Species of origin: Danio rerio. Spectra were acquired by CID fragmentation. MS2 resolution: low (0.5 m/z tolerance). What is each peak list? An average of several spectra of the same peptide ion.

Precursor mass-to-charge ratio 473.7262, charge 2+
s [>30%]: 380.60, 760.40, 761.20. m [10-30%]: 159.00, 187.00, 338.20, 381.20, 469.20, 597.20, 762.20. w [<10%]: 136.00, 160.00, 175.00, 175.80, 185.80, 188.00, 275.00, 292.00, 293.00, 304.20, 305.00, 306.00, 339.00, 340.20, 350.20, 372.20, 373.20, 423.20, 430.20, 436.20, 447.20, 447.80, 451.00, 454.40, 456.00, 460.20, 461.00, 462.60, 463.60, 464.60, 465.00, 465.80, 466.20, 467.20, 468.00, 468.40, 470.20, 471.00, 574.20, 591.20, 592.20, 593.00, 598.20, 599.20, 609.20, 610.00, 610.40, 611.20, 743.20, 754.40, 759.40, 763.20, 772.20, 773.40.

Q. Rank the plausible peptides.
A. SVYQMYR [0.99]

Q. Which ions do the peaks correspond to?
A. y5 = 760.40 | y5++ = 380.60 | a2 = 159.00 | b2 = 187.00 | y3 = 469.20 | y4 = 597.20 | y2 = 338.20 | b5 = 609.20 | y4 iso1 = 598.20 | b3 = 350.20 | y3 iso1 = 470.20 | y1 = 175.00 | b6 = 772.20 | b5-NH3 = 592.20 | b5-H2O = 591.20

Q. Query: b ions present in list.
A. b2, b3, b5 and b6.

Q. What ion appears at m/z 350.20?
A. Identity of m/z 350.20: b3 - the first 3 residues (SVY), charge 1+.

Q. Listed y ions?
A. y1, y2, y3, y4 and y5.